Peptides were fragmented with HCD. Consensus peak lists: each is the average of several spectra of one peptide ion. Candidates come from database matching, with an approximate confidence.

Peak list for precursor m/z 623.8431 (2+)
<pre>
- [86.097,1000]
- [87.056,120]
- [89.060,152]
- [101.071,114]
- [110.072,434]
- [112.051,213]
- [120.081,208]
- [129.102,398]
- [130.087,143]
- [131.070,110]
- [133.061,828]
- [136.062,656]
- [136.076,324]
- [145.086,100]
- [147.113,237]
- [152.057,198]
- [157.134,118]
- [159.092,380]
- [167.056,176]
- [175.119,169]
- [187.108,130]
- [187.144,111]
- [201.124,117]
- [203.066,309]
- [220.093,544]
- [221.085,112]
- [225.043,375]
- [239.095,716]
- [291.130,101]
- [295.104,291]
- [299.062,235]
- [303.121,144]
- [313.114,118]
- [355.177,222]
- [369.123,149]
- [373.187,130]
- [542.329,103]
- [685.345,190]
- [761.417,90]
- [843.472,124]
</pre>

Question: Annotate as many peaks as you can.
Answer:
133.061	y1
220.093	y2
291.130	y3
761.417	y7
187.108	b2
373.187	b3
843.472	b7
203.066	y2-NH3
355.177	b3-H2O
86.097	imm. L/I
87.056	imm. N
101.071	imm. Q
159.092	imm. W

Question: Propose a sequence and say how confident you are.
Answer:
* VSWIKQTIASN [0.99]

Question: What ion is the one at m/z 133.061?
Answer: m/z 133.061 represents y1, namely the last residue (N), charge 1+.

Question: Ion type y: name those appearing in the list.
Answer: y1, y2, y3 and y7.